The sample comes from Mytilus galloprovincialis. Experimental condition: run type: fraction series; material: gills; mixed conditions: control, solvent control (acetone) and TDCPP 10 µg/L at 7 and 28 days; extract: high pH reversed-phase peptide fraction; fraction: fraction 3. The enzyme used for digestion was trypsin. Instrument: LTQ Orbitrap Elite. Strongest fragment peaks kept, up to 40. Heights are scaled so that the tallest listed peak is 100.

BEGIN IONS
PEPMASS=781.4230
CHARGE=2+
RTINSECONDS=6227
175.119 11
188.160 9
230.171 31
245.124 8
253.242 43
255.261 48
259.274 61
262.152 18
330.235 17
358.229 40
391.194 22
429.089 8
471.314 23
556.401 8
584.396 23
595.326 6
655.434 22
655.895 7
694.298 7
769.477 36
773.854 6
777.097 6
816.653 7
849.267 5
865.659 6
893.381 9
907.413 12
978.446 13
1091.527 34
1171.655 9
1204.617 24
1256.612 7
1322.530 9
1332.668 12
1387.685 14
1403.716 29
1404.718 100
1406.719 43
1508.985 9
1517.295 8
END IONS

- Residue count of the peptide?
  Residue count: 12.

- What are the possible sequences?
  #1 (+229.16)-QLLANVTSDESR, confident

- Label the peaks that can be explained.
  y1 (175.12); intact tag (230.17); y2-NH3 (245.12); y2 (262.15); a1 (330.24); b1 (358.23); y3 (391.19); b2 (471.31); a3 (556.40); b3 (584.40); b4 (655.43); y6 (694.30); b5 (769.48); y8 (907.41); y9 (978.45); y10 (1091.53); b9 (1171.66); y11 (1204.62)

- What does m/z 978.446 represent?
  Ion y9 is the peak at m/z 978.446: the last 9 residues (ANVTSDESR), charge 1+.